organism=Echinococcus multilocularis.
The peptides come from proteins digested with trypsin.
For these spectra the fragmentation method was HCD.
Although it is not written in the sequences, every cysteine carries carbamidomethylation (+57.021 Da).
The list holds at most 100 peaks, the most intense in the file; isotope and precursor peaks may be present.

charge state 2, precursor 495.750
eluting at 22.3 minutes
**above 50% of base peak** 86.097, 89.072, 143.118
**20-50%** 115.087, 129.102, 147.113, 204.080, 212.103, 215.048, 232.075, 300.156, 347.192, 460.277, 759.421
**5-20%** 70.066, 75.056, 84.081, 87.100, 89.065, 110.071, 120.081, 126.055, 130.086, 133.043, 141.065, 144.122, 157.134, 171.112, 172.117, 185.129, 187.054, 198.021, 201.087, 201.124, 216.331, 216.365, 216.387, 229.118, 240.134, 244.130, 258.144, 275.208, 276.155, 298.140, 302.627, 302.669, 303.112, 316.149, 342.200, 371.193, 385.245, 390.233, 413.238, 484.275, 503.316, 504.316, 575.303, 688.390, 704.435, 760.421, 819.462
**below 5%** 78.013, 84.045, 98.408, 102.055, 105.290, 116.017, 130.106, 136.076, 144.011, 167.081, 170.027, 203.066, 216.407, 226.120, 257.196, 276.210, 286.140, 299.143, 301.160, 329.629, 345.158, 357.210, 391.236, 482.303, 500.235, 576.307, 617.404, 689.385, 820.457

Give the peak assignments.
86.097 L/I immonium, 232.075 b2, 204.080 a2, 759.421 y7, 129.102 y1-H2O, 347.192 y3, 300.156 internal ALD, 147.113 y1, 460.277 y4, 84.081 K-NH3 immonium, 688.390 y6, 258.144 y2-H2O, 575.303 y5, 276.155 y2, 130.086 y1-NH3, 303.112 b3, 133.043 C(cam) immonium, 413.238 internal ALDI, 760.421 y7+i, 342.200 internal LDI, 87.100 L/I immonium+i, 345.158 internal CAL, 130.106 y1-H2O+i, 102.055 E immonium, 84.045 E-H2O immonium, 576.307 y5+i, 301.160 internal ALD+i

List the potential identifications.
ACALDIAEK
Confidence: near certain, 99%

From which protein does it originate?
Succinate dehydrogenase [ubiquinone] flavoprotein subunit, mitochondrial (EmuJ_000422600, A0A068Y498), residues 462 to 470; it is shared, with other genes numbering 1.